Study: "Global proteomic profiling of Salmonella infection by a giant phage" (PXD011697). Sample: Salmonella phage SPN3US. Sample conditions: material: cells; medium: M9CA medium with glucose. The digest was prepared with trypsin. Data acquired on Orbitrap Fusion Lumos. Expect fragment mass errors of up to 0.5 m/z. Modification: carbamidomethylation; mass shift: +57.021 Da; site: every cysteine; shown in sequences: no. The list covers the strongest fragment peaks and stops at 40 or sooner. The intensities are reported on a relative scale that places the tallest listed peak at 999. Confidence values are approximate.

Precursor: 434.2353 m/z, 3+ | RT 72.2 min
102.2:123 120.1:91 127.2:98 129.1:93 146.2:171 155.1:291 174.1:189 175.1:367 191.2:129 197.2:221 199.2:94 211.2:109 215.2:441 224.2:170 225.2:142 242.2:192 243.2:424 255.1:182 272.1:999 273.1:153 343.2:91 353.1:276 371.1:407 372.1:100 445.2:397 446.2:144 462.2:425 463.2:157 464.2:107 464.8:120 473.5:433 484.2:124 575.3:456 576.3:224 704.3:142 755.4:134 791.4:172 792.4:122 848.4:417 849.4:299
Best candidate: ELIPGSELW(+3.99)PR
Match probability: 90%
Chemical formula: C59H93N15O18; Theoretical neutral mass: 1299.6823 Da; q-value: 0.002; Precursor neutral mass: 1299.684 Da; Order taken from the database: E1-L2
Fragment matches: y2 = 272.1, y4 = 575.3, a2 = 215.2, y8(2+) = 473.5, y3 = 462.2, b2 = 243.2, y7 = 848.4, y3-17 = 445.2, y1 = 175.1, y5(2+) = 353.1, y4 13C = 576.3, y2-17 = 255.1, y6 = 791.4, y3 13C = 463.2, y3-17 13C = 446.2, y5 = 704.3